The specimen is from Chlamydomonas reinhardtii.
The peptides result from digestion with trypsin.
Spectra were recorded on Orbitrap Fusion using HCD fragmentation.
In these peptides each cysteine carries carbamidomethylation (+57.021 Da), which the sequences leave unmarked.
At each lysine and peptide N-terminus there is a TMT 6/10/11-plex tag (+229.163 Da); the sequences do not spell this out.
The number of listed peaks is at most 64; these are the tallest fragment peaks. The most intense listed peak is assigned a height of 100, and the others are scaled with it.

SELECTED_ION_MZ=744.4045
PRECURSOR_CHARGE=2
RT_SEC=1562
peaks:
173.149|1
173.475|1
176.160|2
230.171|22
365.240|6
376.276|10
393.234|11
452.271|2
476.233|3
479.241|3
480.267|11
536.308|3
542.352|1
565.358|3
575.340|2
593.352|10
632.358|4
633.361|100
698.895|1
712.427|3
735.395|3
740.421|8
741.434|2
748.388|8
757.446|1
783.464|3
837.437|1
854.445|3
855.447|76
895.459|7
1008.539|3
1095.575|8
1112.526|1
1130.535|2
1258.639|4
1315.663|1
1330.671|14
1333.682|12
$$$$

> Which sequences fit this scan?
YSLFDPCK
Certainty: 0.99
Lower-ranked matches: none close

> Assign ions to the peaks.
230.171 intact tag, 365.240 a1, 376.276 y1, 393.234 b1, 452.271 a2, 480.267 b2, 536.308 y2, 565.358 a3, 575.340 b3-H2O, 593.352 b3, 633.361 y3, 712.427 a4, 735.395 precursor-H2O++, 740.421 b4, 748.388 y4, 837.437 b5-H2O, 855.447 b5, 895.459 y5, 1008.539 y6, 1095.575 y7, 1112.526 b7

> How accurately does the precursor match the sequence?
The error is +3.3 ppm relative to the theoretical m/z of 744.4021.